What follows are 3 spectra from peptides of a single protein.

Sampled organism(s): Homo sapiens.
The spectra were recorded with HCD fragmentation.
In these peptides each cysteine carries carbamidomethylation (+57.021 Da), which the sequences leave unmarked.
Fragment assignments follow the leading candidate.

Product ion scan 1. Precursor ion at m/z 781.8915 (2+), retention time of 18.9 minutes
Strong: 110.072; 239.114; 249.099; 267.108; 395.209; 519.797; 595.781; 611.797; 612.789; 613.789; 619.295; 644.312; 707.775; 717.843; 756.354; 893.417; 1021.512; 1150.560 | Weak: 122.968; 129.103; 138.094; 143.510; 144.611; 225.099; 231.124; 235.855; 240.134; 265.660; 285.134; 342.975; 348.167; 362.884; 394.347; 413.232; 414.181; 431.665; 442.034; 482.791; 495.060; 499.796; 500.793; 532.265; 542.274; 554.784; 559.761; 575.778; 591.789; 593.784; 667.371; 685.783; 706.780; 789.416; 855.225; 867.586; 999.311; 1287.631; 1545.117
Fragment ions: imm H = 110.072 | y3 = 395.209 | b3 = 413.232 | internal FHE = 414.181 | y4 = 532.265 | b4 = 542.274 | y9²⁺ = 575.778 | y5 = 619.295 | y10²⁺ = 644.312 | y11²⁺ = 717.843 | y6 = 756.354 | b6-H2O = 789.416 | y7 = 893.417 | y8 = 1021.512 | y9 = 1150.560 | y10 = 1287.631
Assignment: KFHEKHHSHRGY, very high

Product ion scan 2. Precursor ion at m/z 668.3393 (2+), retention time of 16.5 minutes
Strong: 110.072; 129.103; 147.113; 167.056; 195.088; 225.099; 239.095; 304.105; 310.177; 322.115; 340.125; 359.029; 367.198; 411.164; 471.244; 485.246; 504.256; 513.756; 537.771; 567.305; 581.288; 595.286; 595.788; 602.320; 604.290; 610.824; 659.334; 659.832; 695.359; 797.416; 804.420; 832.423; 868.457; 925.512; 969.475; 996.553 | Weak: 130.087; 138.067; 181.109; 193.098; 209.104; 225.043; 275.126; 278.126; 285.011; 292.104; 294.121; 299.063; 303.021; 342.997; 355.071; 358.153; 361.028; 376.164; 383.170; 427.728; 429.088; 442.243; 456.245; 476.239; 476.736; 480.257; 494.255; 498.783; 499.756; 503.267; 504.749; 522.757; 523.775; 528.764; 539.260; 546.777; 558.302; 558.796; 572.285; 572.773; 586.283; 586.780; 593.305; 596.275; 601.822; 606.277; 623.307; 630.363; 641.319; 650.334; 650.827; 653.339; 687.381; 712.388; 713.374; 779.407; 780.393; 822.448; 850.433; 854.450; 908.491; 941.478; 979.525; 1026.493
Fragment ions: imm H = 110.072 | y1-H2O = 129.103 | y1-NH3 = 130.087 | y1 = 147.113 | internal HA-CO = 181.109 | internal HG = 195.088 | internal HA = 209.104 | internal SH = 225.099 | internal HH = 275.126 | y2 = 310.177 | b3-H2O = 322.115 | b3 = 340.125 | internal HGY = 358.153 | y3 = 367.198 | a4 = 383.170 | b4 = 411.164 | b8-H2O²⁺ = 476.239 | b8-NH3²⁺ = 476.736 | b8²⁺ = 485.246 | y8²⁺ = 498.783 | y4 = 504.256 | b9-H2O²⁺ = 504.749 | b9²⁺ = 513.756 | b5 = 539.260 | y9-NH3²⁺ = 558.796 | y9²⁺ = 567.305 | b10-H2O²⁺ = 586.283 | b10-NH3²⁺ = 586.780 | b10²⁺ = 595.286 | b10²⁺ 13C = 595.788 | y10-H2O²⁺ = 601.822 | y10-NH3²⁺ = 602.320 | y10²⁺ = 610.824 | y5 = 641.319 | p-H2O²⁺ = 659.334 | p-NH3²⁺ = 659.832 | b6 = 695.359 | y6-NH3 = 780.393 | y6 = 797.416 | a7 = 804.420 | b7 = 832.423 | y7-NH3 = 908.491 | y7 = 925.512 | a8 = 941.478 | b8 = 969.475 | y8-NH3 = 979.525 | y8 = 996.553 | b9 = 1026.493
Assignment: DSHAKRHHGYK, very high

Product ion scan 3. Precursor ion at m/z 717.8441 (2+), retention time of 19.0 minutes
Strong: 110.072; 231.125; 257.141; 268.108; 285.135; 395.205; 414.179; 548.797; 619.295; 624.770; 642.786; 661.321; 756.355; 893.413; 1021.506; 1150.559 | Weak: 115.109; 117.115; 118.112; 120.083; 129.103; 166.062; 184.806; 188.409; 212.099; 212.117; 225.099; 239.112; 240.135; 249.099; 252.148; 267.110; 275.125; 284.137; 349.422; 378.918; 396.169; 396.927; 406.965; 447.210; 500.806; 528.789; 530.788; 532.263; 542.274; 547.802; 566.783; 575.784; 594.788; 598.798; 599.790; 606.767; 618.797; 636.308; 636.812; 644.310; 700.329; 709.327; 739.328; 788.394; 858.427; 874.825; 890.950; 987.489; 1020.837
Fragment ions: imm H = 110.072 | imm F = 120.083 | internal HS = 225.099 | internal HE-H2O = 249.099 | a2 = 257.141 | internal HE = 267.110 | internal HH = 275.125 | b2 = 285.135 | y3 = 395.205 | b3-H2O = 396.169 | b3 = 414.179 | y7²⁺ = 447.210 | y4 = 532.263 | b4 = 542.274 | y9²⁺ = 575.784 | b9²⁺ = 598.798 | b10-NH3²⁺ = 618.797 | y5 = 619.295 | y10²⁺ = 644.310 | b5-H2O = 661.321 | p-NH3²⁺ = 709.327 | y6-NH3 = 739.328 | y6 = 756.355 | y7 = 893.413 | y8 = 1021.506 | y9 = 1150.559
Assignment: FHEKHHSHRGY, very high

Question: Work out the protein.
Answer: Histatin-3 (HTN3, P15516).

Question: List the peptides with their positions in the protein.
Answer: DSHAKRHHGYK (20-30), KFHEKHHSHRGY (32-43), FHEKHHSHRGY (33-43).

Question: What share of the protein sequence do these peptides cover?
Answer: They cover 45% of the protein, 23 of its 51 residues.